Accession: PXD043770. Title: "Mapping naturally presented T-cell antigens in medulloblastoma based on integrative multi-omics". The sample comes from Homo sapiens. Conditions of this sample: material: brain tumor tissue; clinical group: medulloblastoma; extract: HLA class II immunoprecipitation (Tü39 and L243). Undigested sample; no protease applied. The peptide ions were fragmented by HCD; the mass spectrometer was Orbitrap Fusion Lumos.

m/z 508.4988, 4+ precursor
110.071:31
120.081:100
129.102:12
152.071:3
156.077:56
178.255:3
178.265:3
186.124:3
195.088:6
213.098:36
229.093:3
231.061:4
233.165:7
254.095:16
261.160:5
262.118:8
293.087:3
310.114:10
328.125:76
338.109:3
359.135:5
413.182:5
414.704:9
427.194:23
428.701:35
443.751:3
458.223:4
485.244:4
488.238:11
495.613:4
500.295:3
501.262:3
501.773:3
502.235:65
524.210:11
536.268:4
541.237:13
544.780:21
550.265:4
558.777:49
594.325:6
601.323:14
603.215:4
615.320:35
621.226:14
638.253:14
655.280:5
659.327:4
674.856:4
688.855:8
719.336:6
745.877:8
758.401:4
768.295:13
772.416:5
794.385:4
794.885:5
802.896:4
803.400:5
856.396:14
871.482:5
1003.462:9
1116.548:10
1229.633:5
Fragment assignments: [(156.077, "y1+"), (213.098, "y2+"), (328.125, "y3+"), (427.194, "y4+"), (541.237, "y5+"), (655.280, "y6+"), (231.061, "b2+"), (458.223, "b4+"), (719.336, "b6+"), (856.396, "b7+"), (428.701, "b7++"), (1003.462, "b8+"), (502.235, "b8++"), (1116.548, "b9+"), (558.777, "b9++"), (1229.633, "b10+"), (615.320, "b10++"), (688.855, "b11++"), (745.877, "b12++"), (802.896, "b13++"), (195.088, "y2-H2O+"), (310.114, "y3-H2O+"), (524.210, "y5-NH3+"), (262.118, "y5-H2O++"), (638.253, "y6-NH3+"), (550.265, "b9-NH3++"), (794.385, "b13-NH3++"), (229.093, "internal NN"), (233.165, "internal FI-CO"), (261.160, "internal FI"), (110.071, "Imm-H"), (120.081, "Imm-F"), (794.885, "b13-NH3++ isotope"), (803.400, "b13++ isotope")]
Proposed peptide: DDKVNFHFILFNNVDGH
Estimated confidence: 0.99
PTMs: none | Elemental formula: C93H131N25O27 | Theoretical neutral mass: 2029.9646 Da | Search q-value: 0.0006 | Species: Homo sapiens | Precursor neutral mass: 2029.966 Da | Order not shown by the fragments: K3-V4, N5-F6